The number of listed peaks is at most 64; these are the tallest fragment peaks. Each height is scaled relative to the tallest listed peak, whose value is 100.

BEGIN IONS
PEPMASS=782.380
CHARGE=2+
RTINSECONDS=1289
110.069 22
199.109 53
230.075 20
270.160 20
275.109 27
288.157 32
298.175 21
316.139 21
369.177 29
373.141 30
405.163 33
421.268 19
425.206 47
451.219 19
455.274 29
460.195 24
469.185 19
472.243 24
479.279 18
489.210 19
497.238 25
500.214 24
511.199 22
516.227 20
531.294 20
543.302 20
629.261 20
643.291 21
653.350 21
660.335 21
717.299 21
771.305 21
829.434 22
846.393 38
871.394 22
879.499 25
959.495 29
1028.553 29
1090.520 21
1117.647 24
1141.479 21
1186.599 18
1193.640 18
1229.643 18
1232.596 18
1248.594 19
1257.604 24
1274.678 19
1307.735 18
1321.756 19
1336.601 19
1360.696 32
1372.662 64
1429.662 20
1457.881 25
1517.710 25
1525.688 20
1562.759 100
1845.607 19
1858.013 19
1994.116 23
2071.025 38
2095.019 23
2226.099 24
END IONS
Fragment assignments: 531.294 (y5), 660.335 (y6), 846.393 (y8), 959.495 (y9), 1248.594 (y12), 1232.596 (b12)
What it could be:
#1 MALMASLDAEKAQGQ | 90%
Theoretical neutral mass: 1562.7433 Da
Share of listed intensity explained: 9%
Organism: Homo sapiens
Precursor neutral mass: 1562.745 Da

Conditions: The biological source of the sample is Homo sapiens. Recorded for this sample: run type: fraction series; strain: IHW09052; material: HLA-homozygous B lymphoblastoid cells; medium: RPMI with 15% fetal bovine serum and sodium pyruvate; extract: HLA-DQ-bound peptides (SPVL3 antibody affinity eluate); fraction: RP-HPLC fraction 21. Sample preparation did not include digestion with a protease. Tandem mass spectra were obtained on TripleTOF 5600.